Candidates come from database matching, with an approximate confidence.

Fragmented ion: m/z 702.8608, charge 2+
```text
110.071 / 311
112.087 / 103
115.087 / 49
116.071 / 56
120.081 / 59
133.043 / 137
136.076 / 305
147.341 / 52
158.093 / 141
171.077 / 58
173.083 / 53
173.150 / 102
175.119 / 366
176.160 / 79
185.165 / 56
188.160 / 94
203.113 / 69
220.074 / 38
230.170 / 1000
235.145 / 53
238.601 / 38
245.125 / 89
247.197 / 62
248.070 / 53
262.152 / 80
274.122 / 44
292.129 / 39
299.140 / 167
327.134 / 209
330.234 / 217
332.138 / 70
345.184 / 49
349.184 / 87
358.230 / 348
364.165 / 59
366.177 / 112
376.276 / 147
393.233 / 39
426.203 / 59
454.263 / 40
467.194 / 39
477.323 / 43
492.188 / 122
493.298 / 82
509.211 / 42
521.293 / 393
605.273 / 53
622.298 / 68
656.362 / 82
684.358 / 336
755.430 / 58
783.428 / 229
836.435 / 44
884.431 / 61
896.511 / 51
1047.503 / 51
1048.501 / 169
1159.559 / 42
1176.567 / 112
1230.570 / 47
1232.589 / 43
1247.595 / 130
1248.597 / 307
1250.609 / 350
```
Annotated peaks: y1 (175.119), y2 (262.152), y3 (349.184), y4 (509.211), y5 (622.298), y7 (884.431), y8 (1047.503), b1 (358.230), b2 (521.293), b3 (684.358), b4 (783.428), b5 (896.511), y1-NH3 (158.093), y2-NH3 (245.125), y4-NH3 (492.188), y5-NH3 (605.273), a1 (330.234), a2 (493.298), a3 (656.362), a4 (755.430), internal YYV (426.203), immonium R-NH3 (112.087), immonium C(cam) (133.043), immonium Y (136.076), cleaved tag (230.170)
Candidate: [+229.1629]-QYYVLC[+57.0215]SSR 0.99
Modifications: a TMT 6/10/11-plex tag on the N-terminus and carbamidomethylation on C6
Calculated mass: 1403.7070 Da
Bonds covered: 8 of 8
Neutral mass: 1403.707 Da
Order taken from the database: none

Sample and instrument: Source organism: Homo sapiens. Sample conditions: material: secretome (cell culture supernatant). Protease: trypsin. The instrument used was Q Exactive.